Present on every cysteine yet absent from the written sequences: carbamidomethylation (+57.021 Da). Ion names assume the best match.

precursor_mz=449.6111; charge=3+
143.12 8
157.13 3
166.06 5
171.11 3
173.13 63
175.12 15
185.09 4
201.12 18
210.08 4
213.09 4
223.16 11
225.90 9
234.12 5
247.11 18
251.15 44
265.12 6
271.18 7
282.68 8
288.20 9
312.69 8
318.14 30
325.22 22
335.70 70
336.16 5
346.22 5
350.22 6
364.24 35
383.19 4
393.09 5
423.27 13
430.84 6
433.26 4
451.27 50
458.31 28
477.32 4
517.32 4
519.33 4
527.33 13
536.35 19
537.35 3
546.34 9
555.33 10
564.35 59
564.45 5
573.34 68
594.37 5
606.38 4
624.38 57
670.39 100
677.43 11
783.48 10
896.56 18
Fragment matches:
* 670.39 = b7
* 335.70 = b7++
* 564.35 = y4
* 175.12 = y1
* 677.43 = y5
* 783.48 = b8
* 288.20 = y2
* 546.34 = y4-H2O
* 282.68 = y4++
* 271.18 = y2-NH3
Peptide matches:
1. EGGAVKKLYLLR 70%
2. EGGAVKKLLYLR 20%
The order of two neighbouring residues is in doubt.
Observed mass: 1345.811 Da

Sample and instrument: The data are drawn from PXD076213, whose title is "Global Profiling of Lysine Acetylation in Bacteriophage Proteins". The sample was digested using trypsin. The spectra come from Q Exactive HF, and fragmentation was by HCD.